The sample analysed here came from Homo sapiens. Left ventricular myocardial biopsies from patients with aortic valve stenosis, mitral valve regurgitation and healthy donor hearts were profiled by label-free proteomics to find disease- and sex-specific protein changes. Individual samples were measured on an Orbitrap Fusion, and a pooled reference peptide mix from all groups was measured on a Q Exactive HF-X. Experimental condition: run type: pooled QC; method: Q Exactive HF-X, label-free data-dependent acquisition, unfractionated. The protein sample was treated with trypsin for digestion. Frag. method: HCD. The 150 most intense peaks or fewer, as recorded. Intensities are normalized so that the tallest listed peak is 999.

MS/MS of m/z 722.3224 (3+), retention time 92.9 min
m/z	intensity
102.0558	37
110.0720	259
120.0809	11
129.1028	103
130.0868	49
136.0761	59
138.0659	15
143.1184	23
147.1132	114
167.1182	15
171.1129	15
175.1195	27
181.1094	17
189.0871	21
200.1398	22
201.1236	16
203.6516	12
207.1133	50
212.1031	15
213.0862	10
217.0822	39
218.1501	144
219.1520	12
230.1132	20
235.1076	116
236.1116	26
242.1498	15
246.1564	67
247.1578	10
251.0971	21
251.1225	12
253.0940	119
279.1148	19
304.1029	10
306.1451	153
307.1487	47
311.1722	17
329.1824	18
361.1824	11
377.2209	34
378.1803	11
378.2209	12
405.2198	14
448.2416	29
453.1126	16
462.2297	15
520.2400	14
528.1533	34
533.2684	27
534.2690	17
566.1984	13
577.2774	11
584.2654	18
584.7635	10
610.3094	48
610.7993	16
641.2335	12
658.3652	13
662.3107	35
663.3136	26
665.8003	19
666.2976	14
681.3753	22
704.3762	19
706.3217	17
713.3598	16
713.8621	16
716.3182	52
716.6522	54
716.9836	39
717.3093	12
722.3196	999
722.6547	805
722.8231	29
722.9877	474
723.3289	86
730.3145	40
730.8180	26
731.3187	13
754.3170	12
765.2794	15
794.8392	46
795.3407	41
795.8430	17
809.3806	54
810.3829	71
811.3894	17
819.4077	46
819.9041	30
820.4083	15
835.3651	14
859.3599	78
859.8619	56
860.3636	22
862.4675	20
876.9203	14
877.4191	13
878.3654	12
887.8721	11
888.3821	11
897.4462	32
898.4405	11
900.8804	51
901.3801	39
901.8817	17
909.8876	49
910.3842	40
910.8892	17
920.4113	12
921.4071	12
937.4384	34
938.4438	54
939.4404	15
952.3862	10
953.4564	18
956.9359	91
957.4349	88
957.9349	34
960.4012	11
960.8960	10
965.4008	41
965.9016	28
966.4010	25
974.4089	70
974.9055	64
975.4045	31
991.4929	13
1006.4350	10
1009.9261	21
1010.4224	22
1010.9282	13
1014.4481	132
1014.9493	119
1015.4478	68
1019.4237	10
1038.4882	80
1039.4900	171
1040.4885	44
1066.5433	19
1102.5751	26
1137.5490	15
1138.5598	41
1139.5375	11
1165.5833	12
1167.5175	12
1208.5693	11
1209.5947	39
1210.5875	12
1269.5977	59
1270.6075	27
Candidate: HDC(cam)DLLREQYEEETEAK 99%
Theoretical neutral mass: 2163.9379 Da
Share of listed intensity explained: 69%
Precursor neutral mass: 2163.945 Da
Interpreted peaks: 102.06 -> imm. E, 110.07 -> imm. H, 129.10 -> y1-H2O, 130.09 -> y1-NH3, 136.08 -> imm. Y, 147.11 -> y1, 200.14 -> y2-H2O, 201.12 -> y2-NH3, 218.15 -> y2, 219.15 -> y2 isotope, 253.09 -> b2, 329.18 -> y3-H2O, 448.24 -> y4, 520.24 -> b8 2+, 528.15 -> b4, 577.28 -> y5, 584.27 -> b9 2+, 584.76 -> b9 2+ isotope, 641.23 -> b5, 665.80 -> b10 2+, 666.30 -> b10 2+ isotope, 706.32 -> y6, 716.32 -> parent-H2O 3+, 716.65 -> parent-H2O 3+ isotope, 716.98 -> parent-H2O 3+ 2nd isotope, 722.32 -> parent 3+, 722.65 -> parent 3+ isotope, 722.99 -> parent 3+ 2nd isotope, 730.31 -> b11 2+, 730.82 -> b11 2+ isotope, 731.32 -> b11 2+ 2nd isotope, 754.32 -> b6, 794.84 -> b12 2+, 795.34 -> b12 2+ isotope, 795.84 -> b12 2+ 2nd isotope, 819.41 -> y13 2+, 819.90 -> y13 2+ isotope, 820.41 -> y13 2+ 2nd isotope, 835.37 -> y7, 859.36 -> b13 2+, 859.86 -> b13 2+ isotope, 860.36 -> b13 2+ 2nd isotope, 876.92 -> y14 2+, 877.42 -> y14 2+ isotope, 900.88 -> b14-H2O 2+, 901.38 -> b14-H2O 2+ isotope, 901.88 -> b14-H2O 2+ 2nd isotope, 909.89 -> b14 2+, 910.38 -> b14 2+ isotope, 910.89 -> b14 2+ 2nd isotope, 956.94 -> y15 2+, 957.43 -> y15 2+ isotope, 957.93 -> y15 2+ 2nd isotope, 965.40 -> b15-H2O 2+, 965.90 -> b15-H2O 2+ isotope, 966.40 -> b15-H2O 2+ 2nd isotope, 974.41 -> b15 2+, 974.91 -> b15 2+ isotope, 975.40 -> b15 2+ 2nd isotope, 1009.93 -> b16 2+, 1010.42 -> b16 2+ isotope, 1010.93 -> b16 2+ 2nd isotope, 1014.45 -> y16 2+, 1014.95 -> y16 2+ isotope, 1015.45 -> y16 2+ 2nd isotope, 1167.52 -> b9
Another precursor seems to contribute: YAAVTQFEATDAR, 2+, precursor 721.85. Ions: 175.12 -> y1, 235.11 -> b2, 246.16 -> y2, 306.15 -> b3, 361.18 -> y3, 462.23 -> y4, 533.27 -> y5, 662.31 -> y6, 809.38 -> y7, 937.44 -> y8, 1038.49 -> y9, 1137.55 -> y10